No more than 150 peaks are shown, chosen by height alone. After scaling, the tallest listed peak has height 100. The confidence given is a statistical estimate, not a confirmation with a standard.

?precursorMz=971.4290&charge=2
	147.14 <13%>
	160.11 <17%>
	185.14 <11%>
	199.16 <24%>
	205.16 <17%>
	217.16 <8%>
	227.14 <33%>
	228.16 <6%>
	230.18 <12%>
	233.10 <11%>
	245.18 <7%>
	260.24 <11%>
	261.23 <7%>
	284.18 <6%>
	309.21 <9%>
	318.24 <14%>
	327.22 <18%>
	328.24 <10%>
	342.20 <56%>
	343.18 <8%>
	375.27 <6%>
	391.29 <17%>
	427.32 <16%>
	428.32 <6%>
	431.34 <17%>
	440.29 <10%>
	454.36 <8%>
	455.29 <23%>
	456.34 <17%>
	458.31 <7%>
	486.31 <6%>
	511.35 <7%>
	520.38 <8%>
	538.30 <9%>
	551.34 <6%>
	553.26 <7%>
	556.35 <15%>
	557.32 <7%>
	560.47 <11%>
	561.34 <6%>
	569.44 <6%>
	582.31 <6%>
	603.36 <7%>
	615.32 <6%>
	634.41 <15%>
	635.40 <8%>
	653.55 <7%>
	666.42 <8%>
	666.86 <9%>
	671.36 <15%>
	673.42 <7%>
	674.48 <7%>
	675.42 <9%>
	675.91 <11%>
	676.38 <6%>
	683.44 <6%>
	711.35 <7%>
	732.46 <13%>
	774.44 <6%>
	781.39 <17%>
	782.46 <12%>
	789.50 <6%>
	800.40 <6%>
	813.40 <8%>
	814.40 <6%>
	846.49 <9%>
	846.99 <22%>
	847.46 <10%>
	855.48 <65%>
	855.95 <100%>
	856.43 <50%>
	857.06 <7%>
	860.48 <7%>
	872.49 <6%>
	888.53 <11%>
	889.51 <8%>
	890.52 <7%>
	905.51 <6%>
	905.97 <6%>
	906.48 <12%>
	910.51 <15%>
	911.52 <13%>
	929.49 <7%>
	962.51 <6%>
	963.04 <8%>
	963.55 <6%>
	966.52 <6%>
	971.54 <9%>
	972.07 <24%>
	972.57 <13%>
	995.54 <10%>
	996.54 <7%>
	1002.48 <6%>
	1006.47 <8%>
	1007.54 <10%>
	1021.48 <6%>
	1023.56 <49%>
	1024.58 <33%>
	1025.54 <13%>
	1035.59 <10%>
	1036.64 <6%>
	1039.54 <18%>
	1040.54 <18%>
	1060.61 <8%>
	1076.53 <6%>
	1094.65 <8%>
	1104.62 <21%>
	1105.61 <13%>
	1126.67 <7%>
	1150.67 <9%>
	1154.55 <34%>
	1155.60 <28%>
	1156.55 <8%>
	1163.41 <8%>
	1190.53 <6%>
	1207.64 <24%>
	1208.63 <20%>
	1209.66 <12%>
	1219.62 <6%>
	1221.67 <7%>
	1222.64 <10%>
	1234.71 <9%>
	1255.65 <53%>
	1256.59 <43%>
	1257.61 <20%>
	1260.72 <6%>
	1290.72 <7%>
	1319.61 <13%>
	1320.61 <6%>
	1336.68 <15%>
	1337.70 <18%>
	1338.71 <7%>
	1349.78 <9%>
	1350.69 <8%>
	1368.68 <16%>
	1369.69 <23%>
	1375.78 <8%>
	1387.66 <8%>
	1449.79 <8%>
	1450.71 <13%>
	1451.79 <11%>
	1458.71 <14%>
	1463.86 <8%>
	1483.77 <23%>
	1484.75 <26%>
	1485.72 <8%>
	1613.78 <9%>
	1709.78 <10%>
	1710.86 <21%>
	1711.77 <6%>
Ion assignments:
| m/z | ion |
|---|---|
| 147.14 | y1 |
| 260.24 | y2 |
| 391.29 | y3 |
| 520.38 | y4 |
| 634.41 | y5 |
| 781.39 | y6 |
| 910.51 | y7 |
| 1039.54 | y8 |
| 1154.55 | y9 |
| 1255.65 | y10 |
| 1368.68 | y11 |
| 1483.77 | y12 |
| 1709.78 | y14 |
| 855.48 | y14^2+ |
| 905.97 | y15^2+ |
| 233.10 | b2 |
| 1021.48 | y8-H2O |
| 556.35 | b5-H2O |
| 1290.72 | b11-H2O |
| 205.16 | a2 |
| 431.34 | a4 |
| 962.51 | prec-H2O^2+ |
| 557.32 | b5-H2O iso1 |
| 635.40 | y5 iso1 |
| 1155.60 | y9 iso1 |
| 1256.59 | y10 iso1 |
| 1484.75 | y12 iso1 |
Interpretation: MTPEDLTDEEFNEMLK, 99%
PTMs: none
Chemical formula: C82H128N18O32S2
Error: +2.6 ppm
Share of listed intensity explained: 26%
Cleavages seen: 14 of 15
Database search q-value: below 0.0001
Organism: Nitrosopumilus maritimus
Precursor neutral mass: 1940.843 Da

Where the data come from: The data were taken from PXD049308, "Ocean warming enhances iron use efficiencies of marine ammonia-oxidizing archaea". Taxon: Nitrosopumilus maritimus SCM1. The sample: strain: SCM1; material: whole cells; medium: trace metal clean medium with 1 mM ammonia. Digestion was done with trypsin. The mass spectrometer used for acquisition was Orbitrap Fusion. The fragment scans are low resolution (about ±0.5 m/z).